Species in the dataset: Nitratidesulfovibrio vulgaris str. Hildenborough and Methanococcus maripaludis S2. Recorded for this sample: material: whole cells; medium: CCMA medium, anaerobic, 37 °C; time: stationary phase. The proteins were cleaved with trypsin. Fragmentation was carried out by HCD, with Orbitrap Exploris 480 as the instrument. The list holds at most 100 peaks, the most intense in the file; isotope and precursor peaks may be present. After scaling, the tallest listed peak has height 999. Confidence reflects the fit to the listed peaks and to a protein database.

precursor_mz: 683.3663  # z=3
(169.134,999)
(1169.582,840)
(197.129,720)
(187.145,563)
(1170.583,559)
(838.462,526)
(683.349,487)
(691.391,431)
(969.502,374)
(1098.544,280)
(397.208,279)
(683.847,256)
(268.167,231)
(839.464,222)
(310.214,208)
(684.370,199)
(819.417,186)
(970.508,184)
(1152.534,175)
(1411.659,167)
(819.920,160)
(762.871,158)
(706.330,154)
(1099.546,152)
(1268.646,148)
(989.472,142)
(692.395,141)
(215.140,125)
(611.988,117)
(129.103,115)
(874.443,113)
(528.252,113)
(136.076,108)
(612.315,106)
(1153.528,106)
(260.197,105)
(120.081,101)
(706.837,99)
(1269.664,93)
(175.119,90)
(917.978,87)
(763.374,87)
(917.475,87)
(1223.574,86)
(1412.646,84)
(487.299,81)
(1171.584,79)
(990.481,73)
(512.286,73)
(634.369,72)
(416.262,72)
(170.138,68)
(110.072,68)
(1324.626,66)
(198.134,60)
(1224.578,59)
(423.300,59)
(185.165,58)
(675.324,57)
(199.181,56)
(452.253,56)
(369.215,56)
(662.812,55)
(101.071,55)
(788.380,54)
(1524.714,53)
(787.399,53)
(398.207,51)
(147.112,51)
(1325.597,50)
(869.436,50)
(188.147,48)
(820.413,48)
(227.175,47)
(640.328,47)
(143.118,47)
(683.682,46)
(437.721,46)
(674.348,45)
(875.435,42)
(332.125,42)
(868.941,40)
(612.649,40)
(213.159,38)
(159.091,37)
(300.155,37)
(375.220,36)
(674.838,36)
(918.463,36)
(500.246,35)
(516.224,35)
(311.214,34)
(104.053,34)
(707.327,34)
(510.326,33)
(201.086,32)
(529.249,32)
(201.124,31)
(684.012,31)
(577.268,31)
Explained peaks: 101.071 is imm(Q) | 110.072 is imm(H) | 120.081 is imm(F) | 129.103 is y1-18 | 136.076 is imm(Y) | 147.112 is y1 | 187.145 is a2 | 188.147 is a2+i | 197.129 is b2-18 | 198.134 is b2-18+i | 215.140 is b2 | 260.197 is y2 | 310.214 is LPV internal | 311.214 is LPV internal+i | 375.220 is y3 | 423.300 is LPVI internal | 437.721 is y7^2 | 510.326 is PVILS internal | 512.286 is y4 | 611.988 is y16^3 | 662.812 is y11^2 | 706.330 is y12^2 | 706.837 is y12^2+i | 762.871 is y13^2 | 763.374 is y13^2+i | 787.399 is y6 | 819.417 is y14^2 | 819.920 is y14^2+i | 868.941 is y15^2 | 869.436 is y15^2+i | 874.443 is y7 | 917.475 is y16^2 | 917.978 is y16^2+i | 989.472 is y8 | 990.481 is y8+i | 1152.534 is y9 | 1153.528 is y9+i | 1223.574 is y10 | 1224.578 is y10+i | 1324.626 is y11 | 1411.659 is y12 | 1524.714 is y13
Shortlist:
- TLPVILSTAYDSFQHDLK, probability 0.99
Cleavages seen: 15 of 17 | Species: Nitratidesulfovibrio vulgaris | Precursor neutral mass: 2047.077 Da